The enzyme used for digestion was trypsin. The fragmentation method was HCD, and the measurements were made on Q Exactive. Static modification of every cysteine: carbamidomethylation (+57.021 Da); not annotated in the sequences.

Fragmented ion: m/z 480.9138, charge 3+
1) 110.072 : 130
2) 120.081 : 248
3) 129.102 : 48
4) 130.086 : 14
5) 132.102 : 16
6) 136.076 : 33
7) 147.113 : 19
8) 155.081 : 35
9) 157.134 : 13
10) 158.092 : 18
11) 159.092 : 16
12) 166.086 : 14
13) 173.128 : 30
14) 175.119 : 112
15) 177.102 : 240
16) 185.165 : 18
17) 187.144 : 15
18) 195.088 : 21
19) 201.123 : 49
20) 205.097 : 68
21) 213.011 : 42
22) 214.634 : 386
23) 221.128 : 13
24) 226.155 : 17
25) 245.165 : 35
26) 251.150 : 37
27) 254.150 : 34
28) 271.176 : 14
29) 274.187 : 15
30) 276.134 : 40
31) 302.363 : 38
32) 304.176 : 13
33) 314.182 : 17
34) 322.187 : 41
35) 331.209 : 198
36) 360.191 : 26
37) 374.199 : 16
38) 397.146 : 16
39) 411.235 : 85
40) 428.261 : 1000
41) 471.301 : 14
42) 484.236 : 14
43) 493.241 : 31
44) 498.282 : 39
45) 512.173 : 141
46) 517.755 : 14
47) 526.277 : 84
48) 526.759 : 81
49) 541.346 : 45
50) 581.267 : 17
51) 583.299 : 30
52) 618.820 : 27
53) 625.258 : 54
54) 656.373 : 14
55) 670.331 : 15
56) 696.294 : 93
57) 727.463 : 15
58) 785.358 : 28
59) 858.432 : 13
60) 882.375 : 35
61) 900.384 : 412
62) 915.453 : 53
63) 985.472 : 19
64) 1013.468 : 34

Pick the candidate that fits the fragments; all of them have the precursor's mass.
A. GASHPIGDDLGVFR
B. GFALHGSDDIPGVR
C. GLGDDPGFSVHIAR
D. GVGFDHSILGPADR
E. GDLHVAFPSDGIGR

Choice B, GFALHGSDDIPGVR.

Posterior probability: 99%
Assignments: 428.261 y_4, 900.384 b_9, 214.634 y_4++, 120.081 immonium F, 177.102 a_2, 331.209 y_3, 110.072 immonium H, 175.119 y_1, 411.235 y_4-NH3, 526.277 b_5, 526.759 y_10++, 205.097 b_2, 915.453 y_9, 541.346 y_5, 322.187 internal ALH, 276.134 b_3, 498.282 a_5, 251.150 internal LH, 155.081 internal PG, 882.375 b_9-H2O, 1013.468 b_10, 254.150 internal PGV, 583.299 b_6, 785.358 b_8, 618.820 y_12++, 195.088 internal HG, 985.472 a_10, 158.092 y_1-NH3, 314.182 y_3-NH3, 397.146 internal HGSD, 274.187 y_2, 670.331 b_7, 517.755 y_10-H2O++, 271.176 y_5++, 656.373 y_6, 858.432 y_8